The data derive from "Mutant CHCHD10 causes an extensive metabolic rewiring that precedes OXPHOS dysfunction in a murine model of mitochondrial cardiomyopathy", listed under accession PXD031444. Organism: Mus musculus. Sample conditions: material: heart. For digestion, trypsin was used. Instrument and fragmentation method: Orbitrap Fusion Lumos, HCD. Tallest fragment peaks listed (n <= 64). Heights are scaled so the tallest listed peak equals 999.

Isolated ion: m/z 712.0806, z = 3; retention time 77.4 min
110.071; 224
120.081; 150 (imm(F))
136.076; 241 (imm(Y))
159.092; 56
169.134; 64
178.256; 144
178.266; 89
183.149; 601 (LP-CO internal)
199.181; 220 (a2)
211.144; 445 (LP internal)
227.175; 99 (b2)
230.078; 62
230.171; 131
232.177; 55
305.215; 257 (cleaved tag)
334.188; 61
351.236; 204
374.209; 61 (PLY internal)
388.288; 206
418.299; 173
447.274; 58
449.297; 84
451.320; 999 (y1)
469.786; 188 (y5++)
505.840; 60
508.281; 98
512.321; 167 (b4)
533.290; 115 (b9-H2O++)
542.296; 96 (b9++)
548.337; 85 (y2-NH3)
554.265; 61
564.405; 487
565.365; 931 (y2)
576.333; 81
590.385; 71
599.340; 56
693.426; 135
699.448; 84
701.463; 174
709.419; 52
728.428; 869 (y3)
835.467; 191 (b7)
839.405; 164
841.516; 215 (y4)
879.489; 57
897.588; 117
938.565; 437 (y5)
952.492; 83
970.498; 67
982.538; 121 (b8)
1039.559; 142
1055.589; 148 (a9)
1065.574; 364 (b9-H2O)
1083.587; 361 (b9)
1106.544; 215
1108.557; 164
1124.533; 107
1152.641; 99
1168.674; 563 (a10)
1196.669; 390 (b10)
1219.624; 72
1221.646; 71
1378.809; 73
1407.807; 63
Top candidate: LLERPPEFTLPLYNK(tmtpro)
How sure: 0.99
Monoisotopic mass: 2133.2159 Da; Precursor mass error: +1.9 ppm; Intensity explained: 65%; Backbone bonds with an ion: 10 of 14; From protein: Titin (Ttn, A2ASS6); Protein positions: 33473-33487; Protein's organism: Mus musculus; Precursor neutral mass: 2133.220 Da; Order taken from the database: E3-R4, P5-E7